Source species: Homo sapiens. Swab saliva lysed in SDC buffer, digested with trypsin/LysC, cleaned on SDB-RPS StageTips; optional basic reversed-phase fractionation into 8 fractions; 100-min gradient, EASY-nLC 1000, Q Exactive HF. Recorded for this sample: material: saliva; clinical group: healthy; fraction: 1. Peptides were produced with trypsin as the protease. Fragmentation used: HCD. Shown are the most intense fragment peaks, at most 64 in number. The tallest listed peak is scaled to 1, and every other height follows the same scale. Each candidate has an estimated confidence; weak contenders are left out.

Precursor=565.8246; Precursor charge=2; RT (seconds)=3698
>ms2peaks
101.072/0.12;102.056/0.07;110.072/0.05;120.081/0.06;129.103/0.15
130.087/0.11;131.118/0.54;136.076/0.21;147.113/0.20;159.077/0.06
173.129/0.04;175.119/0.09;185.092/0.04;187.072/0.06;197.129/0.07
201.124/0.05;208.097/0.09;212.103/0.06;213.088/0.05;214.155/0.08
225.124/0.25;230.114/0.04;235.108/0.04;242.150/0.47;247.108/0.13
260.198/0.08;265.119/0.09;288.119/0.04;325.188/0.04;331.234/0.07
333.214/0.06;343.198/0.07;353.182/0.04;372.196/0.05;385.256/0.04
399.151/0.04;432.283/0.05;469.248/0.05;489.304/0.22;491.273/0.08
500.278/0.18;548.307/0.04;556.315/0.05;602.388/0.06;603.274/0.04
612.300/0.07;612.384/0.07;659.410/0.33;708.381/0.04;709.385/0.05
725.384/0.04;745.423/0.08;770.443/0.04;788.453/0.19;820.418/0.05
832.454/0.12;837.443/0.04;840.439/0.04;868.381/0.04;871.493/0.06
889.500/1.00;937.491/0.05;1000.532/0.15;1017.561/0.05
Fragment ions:
147.113 → y1
260.198 → y2
331.234 → y3
432.283 → y4
489.304 → y5
602.388 → y6
659.410 → y7
788.453 → y8
889.500 → y9
1017.561 → y10
242.150 → b2
343.198 → b3
129.103 → y1-H2O
130.087 → y1-NH3
770.443 → y8-H2O
871.493 → y9-H2O
1000.532 → y10-NH3
500.278 → y10-H2O^2+
225.124 → b2-NH3
325.188 → b3-H2O
214.155 → a2
159.077 → int(GT)
187.072 → int(Q[Deamidated]G)
212.103 → int(QT-H2O)
230.114 → int(QT)
288.119 → int(TQ[Deamidated]G)
101.072 → imm. Q
Leading candidate: LQTQ[Deamidated]GLGTALK (confidence 99%)
Mods: deamidation on Q4; Cleavages seen: 10 of 10; Measured neutral mass: 1129.635 Da; Stretches of unproven order: none